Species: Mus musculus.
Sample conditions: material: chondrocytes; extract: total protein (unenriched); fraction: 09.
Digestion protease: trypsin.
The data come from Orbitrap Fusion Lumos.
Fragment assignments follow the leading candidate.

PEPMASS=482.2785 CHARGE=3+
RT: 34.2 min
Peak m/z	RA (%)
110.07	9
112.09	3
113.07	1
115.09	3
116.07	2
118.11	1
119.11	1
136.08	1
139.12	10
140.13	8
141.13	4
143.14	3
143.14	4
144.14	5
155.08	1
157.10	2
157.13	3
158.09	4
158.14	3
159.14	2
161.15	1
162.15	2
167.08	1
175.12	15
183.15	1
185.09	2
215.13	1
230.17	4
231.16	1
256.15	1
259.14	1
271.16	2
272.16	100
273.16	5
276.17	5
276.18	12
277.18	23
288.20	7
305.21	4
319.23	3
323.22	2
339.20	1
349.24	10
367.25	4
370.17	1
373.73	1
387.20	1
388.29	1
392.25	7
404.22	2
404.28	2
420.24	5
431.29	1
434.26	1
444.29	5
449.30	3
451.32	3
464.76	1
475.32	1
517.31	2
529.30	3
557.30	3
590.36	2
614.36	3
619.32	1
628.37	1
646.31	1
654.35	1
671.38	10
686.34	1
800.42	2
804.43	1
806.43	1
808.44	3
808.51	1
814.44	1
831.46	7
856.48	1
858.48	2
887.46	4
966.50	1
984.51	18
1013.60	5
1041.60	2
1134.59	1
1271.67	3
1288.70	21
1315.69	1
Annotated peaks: 175.12 -> y1 +R; 404.22 -> y3 +QT; 517.31 -> y4 +L; 614.36 -> y5 +P; 671.38 -> y6 +G; 800.42 -> y7 +E; 887.46 -> y8 +S; 984.51 -> y9 +P; 231.16 -> b1 2+ +[TMTpro]-R; 831.46 -> b5; 464.76 -> b6 2+ +P; 1041.60 -> b7 +L; 158.09 -> y1-NH3; 259.14 -> y2-NH3; 387.20 -> y3-NH3; 654.35 -> y6-NH3; 966.50 -> y9-H2O; 628.37 -> b3-NH3; 814.44 -> b5-NH3; 1013.60 -> a7; 112.09 -> immonium R-NH3; 305.21 -> whole tag
Best candidate: [TMTpro]-RPSEGPLQTR, probability 99%
Mods: a TMTpro tag on the N-terminus
Theoretical neutral mass: 1443.8119 Da
Precursor error: +1.2 ppm
Share of listed intensity explained: 22%
Cleavages seen: 8 of 9
Specificity: one end was not made by the enzyme
Stretches of unproven order: Q8-T9